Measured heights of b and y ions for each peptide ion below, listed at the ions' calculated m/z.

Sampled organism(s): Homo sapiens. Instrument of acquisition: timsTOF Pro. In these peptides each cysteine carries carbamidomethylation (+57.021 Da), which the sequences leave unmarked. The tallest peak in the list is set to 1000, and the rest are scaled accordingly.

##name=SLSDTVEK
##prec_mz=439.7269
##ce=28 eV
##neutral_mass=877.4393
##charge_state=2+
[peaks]
add_peak(276.155, 562) "y2"
add_peak(375.224, 836) "y3"
add_peak(591.298, 713) "y5"
add_peak(678.330, 1000) "y6"
add_peak(732.341, 310) "b7"

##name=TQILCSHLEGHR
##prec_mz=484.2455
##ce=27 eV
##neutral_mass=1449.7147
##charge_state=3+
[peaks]
add_peak(230.114, 319) "b2"
add_peak(369.199, 194) "y3"
add_peak(374.696, 282) "y6^2"
add_peak(418.212, 282) "y7^2"
add_peak(498.227, 491) "y8^2"
add_peak(498.242, 207) "y4"
add_peak(554.769, 264) "y9^2"
add_peak(611.311, 1000) "y10^2"
add_peak(611.326, 349) "y5"
add_peak(675.341, 334) "y11^2"
add_peak(748.385, 312) "y6"
add_peak(835.417, 259) "y7"
add_peak(995.448, 317) "y8"
add_peak(1108.532, 199) "y9"

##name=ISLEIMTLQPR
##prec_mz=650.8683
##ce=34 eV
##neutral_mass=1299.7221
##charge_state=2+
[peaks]
add_peak(272.172, 690) "y2"
add_peak(400.230, 589) "y3"
add_peak(443.250, 713) "b4"
add_peak(513.314, 791) "y4"
add_peak(556.334, 256) "b5"
add_peak(614.362, 791) "y5"
add_peak(745.403, 1000) "y6"
add_peak(788.422, 78) "b7"
add_peak(858.487, 659) "y7"
add_peak(987.529, 70) "y8"
add_peak(1100.613, 178) "y9"
add_peak(1187.645, 550) "y10"

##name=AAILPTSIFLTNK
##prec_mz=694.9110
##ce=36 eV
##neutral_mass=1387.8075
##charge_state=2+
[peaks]
add_peak(256.166, 561) "b3"
add_peak(362.203, 343) "y3"
add_peak(369.250, 359) "b4"
add_peak(475.287, 528) "y4"
add_peak(622.356, 181) "y5"
add_peak(735.440, 258) "y6"
add_peak(822.472, 246) "y7"
add_peak(923.520, 286) "y8"
add_peak(1020.572, 1000) "y9"
add_peak(1133.656, 218) "y10"

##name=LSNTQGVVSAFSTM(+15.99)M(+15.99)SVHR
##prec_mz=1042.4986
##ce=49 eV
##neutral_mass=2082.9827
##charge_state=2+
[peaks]
add_peak(544.273, 821) "b5"
add_peak(601.294, 762) "b6"
add_peak(700.362, 869) "b7"
add_peak(799.431, 619) "b8"
add_peak(886.463, 1000) "b9"
add_peak(980.429, 940) "y8"
add_peak(1127.497, 1000) "y9"
add_peak(1198.534, 821) "y10"
add_peak(1285.566, 679) "y11"
add_peak(1384.635, 690) "y12"
add_peak(1483.703, 286) "y13"

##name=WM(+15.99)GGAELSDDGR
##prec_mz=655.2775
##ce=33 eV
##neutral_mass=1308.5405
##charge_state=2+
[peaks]
add_peak(549.226, 612) "y5"
add_peak(662.310, 1000) "y6"
add_peak(791.353, 224) "y7"
add_peak(862.390, 381) "y8"
add_peak(919.412, 336) "y9"
add_peak(976.433, 67) "y10"

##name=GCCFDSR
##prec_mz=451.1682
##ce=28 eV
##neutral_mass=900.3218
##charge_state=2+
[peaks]
add_peak(218.059, 98) "b2"
add_peak(262.151, 245) "y2"
add_peak(377.178, 202) "y3"
add_peak(378.090, 69) "b3"
add_peak(524.246, 396) "y4"
add_peak(684.277, 1000) "y5"
add_peak(844.308, 112) "y6"

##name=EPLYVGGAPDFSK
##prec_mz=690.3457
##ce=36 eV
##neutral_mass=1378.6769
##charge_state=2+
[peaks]
add_peak(381.213, 1000) "y3"
add_peak(496.240, 684) "y4"
add_peak(593.293, 649) "y5"
add_peak(602.318, 351) "b5"
add_peak(659.340, 649) "b6"
add_peak(664.330, 798) "y6"
add_peak(721.352, 807) "y7"
add_peak(778.373, 412) "y8"
add_peak(787.398, 991) "b8"
add_peak(877.441, 737) "y9"
add_peak(999.478, 974) "b10"
add_peak(1040.505, 754) "y10"
add_peak(1153.589, 351) "y11"

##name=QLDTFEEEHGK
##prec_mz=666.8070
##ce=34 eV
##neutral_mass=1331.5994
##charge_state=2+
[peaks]
add_peak(470.236, 945) "y4"
add_peak(599.278, 853) "y5"
add_peak(605.293, 780) "b5"
add_peak(728.321, 560) "y6"
add_peak(875.389, 798) "y7"
add_peak(976.437, 1000) "y8"
add_peak(992.421, 661) "b8"
add_peak(1091.464, 220) "y9"
add_peak(1204.548, 596) "y10"

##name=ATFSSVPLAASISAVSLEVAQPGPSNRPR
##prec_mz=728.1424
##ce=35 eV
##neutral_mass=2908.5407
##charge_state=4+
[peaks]
add_peak(440.741, 475) "y8^2"
add_peak(589.823, 957) "y11^2"
add_peak(593.293, 633) "b6"
add_peak(654.344, 1000) "y12^2"
add_peak(710.886, 748) "y13^2"
add_peak(754.402, 950) "y14^2"
add_peak(803.430, 597) "b8"
add_peak(803.937, 906) "y15^2"
add_peak(874.467, 971) "b9"
add_peak(880.475, 705) "y8"
add_peak(882.971, 453) "y17^2"
add_peak(939.513, 540) "y18^2"
add_peak(983.029, 518) "y19^2"
add_peak(1018.548, 568) "y20^2"
add_peak(1054.066, 597) "y21^2"
add_peak(1079.570, 273) "y10"
add_peak(1208.669, 554) "y24^2"

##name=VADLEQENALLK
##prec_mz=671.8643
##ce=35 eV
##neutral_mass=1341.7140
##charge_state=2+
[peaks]
add_peak(286.140, 863) "b3"
add_peak(444.318, 686) "y4"
add_peak(558.361, 608) "y5"
add_peak(687.404, 1000) "y6"
add_peak(785.368, 559) "b7"
add_peak(815.462, 608) "y7"
add_peak(899.411, 549) "b8"
add_peak(944.505, 765) "y8"
add_peak(970.448, 471) "b9"
add_peak(1057.589, 549) "y9"
add_peak(1172.616, 902) "y10"
add_peak(1243.653, 549) "y11"

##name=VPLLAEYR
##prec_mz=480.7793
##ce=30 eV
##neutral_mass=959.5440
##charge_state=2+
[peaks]
add_peak(338.182, 627) "y2"
add_peak(538.262, 216) "y4"
add_peak(651.346, 814) "y5"
add_peak(764.430, 1000) "y6"
add_peak(861.483, 588) "y7"

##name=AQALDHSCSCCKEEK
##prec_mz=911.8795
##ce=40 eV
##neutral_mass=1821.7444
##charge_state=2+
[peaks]
add_peak(271.140, 541) "b3"
add_peak(405.198, 964) "y3"
add_peak(499.251, 1000) "b5"
add_peak(636.310, 991) "b6"
add_peak(853.354, 207) "y6"
add_peak(1100.417, 946) "y8"
add_peak(1130.435, 631) "b10"

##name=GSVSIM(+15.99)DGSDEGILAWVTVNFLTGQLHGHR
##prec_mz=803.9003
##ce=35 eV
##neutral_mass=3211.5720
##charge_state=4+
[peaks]
add_peak(583.315, 1000) "y10^2"
add_peak(740.394, 982) "y13^2"
add_peak(789.929, 814) "y14^2"
add_peak(882.968, 779) "y15^2"
add_peak(905.470, 97) "y8"
add_peak(918.487, 885) "y16^2"
add_peak(975.029, 726) "y17^2"
add_peak(1060.082, 443) "y19^2"
add_peak(1264.536, 558) "b13"